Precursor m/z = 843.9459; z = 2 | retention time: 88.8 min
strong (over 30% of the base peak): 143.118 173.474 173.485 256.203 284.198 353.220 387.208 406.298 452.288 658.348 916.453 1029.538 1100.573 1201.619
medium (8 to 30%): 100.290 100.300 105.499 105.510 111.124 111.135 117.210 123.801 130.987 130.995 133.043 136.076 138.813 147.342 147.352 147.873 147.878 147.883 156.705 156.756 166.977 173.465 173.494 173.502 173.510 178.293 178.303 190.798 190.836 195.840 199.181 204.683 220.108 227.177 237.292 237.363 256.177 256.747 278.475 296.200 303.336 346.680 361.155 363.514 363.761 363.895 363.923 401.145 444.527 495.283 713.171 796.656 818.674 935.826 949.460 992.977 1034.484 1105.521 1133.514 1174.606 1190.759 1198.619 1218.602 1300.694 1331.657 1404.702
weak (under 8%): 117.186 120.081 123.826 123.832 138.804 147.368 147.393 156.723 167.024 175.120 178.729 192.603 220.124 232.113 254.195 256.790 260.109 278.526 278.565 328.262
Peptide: ILC(cam)VTALGDDLAAAQR, probability 0.90
Calculated mass: 1685.8771 Da
Mass error: +0.1 ppm
Intensity explained: 21%
Bonds covered: 7 of 15
Order not fixed by the main ion series: G8-Q15
Annotation: C(cam) immonium 133.043 | y1 175.120 | a2 199.181 | b2 227.177 | internal C(cam)VT 361.155 | b3 387.208 | y9 916.453 | y10 1029.538 | y11 1100.573 | y12 1201.619 | y13 1300.694

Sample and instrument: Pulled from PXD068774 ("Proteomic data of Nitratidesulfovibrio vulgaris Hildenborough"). Organism(s): Nitratidesulfovibrio vulgaris str. Hildenborough. The study examines how the sulfonamide antibiotic sulfamethoxazole (SMX) affects the physiology and proteome of the sulfate-reducing bacterium Nitratidesulfovibrio vulgaris Hildenborough, which transforms SMX anaerobically. Triplicate cultures grown on hydrogen plus acetate with sulfate, with or without 100 µM SMX, and SMX cultures grown with lactate and sulfate were harvested in stationary phase for label-free shotgun proteomics. The proteins were cleaved with trypsin. Fragmentation: HCD; instrument: Orbitrap Fusion.